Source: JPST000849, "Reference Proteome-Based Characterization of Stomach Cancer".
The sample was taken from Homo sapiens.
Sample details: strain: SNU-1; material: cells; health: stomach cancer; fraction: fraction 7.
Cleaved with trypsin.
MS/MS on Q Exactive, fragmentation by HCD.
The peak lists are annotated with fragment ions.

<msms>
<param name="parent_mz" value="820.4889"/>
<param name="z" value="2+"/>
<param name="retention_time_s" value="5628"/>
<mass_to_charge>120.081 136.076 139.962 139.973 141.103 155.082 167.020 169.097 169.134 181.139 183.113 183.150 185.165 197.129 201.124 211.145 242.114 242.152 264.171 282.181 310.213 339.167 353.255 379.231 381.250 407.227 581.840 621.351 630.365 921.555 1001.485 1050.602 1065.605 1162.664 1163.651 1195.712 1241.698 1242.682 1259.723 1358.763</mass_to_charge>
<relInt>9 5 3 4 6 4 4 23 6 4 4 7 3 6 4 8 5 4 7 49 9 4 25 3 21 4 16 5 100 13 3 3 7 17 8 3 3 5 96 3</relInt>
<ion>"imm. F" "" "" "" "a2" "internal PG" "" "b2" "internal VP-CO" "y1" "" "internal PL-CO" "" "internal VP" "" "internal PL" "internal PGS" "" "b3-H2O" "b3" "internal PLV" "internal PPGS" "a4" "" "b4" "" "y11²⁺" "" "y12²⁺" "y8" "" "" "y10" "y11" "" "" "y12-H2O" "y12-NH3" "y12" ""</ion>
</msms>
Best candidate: APLVPPGSPVVNALFR(+6)
Est. probability: 90%
Modifications: a heavy SILAC label on R16; Chemical formula: C71[13C]6H124N20O19; Monoisotopic mass: 1638.9553 Da; Bond coverage: 7 of 15; Source protein: Inositol-3-phosphate synthase 1 (ISYNA1, Q9NPH2); Protein positions: 466-481; Organism: Homo sapiens; Neutral mass: 1638.963 Da